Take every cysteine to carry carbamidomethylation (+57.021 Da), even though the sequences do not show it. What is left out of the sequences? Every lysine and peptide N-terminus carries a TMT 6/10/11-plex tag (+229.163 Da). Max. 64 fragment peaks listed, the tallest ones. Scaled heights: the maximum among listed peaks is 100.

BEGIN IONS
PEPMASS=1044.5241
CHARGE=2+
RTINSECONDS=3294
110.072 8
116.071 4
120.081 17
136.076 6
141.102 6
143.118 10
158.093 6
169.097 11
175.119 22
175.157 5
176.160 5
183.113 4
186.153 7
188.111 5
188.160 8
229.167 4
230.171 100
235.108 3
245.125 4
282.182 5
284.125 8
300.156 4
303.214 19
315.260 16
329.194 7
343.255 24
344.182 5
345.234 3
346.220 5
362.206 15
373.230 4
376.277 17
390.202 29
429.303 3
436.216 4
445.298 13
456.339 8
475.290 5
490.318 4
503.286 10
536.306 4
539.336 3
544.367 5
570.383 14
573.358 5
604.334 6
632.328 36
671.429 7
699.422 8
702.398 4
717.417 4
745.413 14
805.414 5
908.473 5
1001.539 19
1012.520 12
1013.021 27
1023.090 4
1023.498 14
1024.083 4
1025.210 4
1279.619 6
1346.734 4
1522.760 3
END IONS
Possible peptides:
#1 CLEIYDM[+15.9949]IGQAISSSR (confidence 99%)
PTMs: oxidation on M7
Formula: C85[13C]4H147N22[15N]O30S2
Precursor mass error: +5.1 ppm
Intensity explained: 52%
Backbone bonds with an ion: 9 of 15
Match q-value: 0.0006
Taxon: Mus musculus
Observed mass: 2087.034 Da
Fragment assignments: 175.12: y1, 436.22: y4, 805.41: y8, 390.20: b1, 503.29: b2, 632.33: b3, 745.41: b4, 908.47: b5, 1023.50: b6, 158.09: y1-NH3, 245.13: y2-NH3, 1001.54: y10-CH4SO, 362.21: a1, 475.29: a2, 604.33: a3, 717.42: a4, 1012.52: prec-CH4SO 2+, 136.08: imm. Y, 230.17: cleaved tag, 1013.02: prec-CH4SO 2+ iso1

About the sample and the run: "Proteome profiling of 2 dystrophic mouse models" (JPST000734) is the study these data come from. The sample derives from Mus musculus. The sample: strain: C57BL/6 background; material: tibialis anterior muscle; health: mixed: healthy and Duchenne muscular dystrophy models; multiplexed genotypes: wild type, mdx, mdx52 (3 mice each); fraction: IEF fraction 37. Proteins were proteolysed with trypsin. Instrument: Q Exactive (fragmentation by HCD).